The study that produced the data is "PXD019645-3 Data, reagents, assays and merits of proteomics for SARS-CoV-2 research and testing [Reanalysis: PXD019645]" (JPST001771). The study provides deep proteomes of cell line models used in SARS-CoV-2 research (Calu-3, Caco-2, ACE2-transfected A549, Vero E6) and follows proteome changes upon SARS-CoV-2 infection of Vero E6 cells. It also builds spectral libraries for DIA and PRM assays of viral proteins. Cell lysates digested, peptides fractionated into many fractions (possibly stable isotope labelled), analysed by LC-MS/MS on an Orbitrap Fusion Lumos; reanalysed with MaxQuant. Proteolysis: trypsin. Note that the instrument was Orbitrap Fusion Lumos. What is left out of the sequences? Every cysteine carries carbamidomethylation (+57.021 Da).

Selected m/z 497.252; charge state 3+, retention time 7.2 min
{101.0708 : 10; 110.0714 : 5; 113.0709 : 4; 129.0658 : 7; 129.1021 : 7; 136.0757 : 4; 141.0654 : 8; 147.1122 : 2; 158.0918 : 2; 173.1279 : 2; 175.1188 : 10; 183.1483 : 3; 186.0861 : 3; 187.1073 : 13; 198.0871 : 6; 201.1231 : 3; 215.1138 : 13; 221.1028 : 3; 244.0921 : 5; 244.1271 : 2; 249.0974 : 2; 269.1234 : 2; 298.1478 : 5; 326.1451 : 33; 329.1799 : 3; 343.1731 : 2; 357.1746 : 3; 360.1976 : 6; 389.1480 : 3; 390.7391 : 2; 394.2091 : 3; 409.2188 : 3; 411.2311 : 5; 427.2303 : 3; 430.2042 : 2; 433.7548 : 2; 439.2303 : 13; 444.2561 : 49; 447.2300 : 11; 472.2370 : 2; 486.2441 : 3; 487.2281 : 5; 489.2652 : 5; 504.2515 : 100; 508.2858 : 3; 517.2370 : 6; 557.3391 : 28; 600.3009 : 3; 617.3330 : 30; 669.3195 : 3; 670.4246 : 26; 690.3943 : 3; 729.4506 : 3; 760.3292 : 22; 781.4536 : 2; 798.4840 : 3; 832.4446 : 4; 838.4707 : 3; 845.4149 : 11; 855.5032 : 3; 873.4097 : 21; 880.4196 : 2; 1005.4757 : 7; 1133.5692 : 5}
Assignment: GADIKDCLIGSGQR (99%)
Modifications: only the fixed ones | Share of listed intensity explained: 51% | Bonds covered: 11 of 13 | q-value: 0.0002 | Measured neutral mass: 1488.734 Da | Order not fixed by the main ion series: G1-A2, G12-Q13
Fragment ions:
101.0708 → a2
129.0658 → b2
158.0918 → y1-NH3
175.1188 → y1
186.0861 → int GQ
215.1138 → y4-H2O²⁺
244.0921 → b3
244.1271 → int KD
329.1799 → a4
343.1731 → y3-NH3
357.1746 → b4
360.1976 → y3
389.1480 → int DCL
430.2042 → y4-NH3
447.2300 → y4
472.2370 → int DIKD
486.2441 → y5-H2O
487.2281 → y5-NH3
504.2515 → y5
600.3009 → b6
617.3330 → y6
760.3292 → b7
845.4149 → a8
873.4097 → b8
1005.4757 → y9
1133.5692 → y10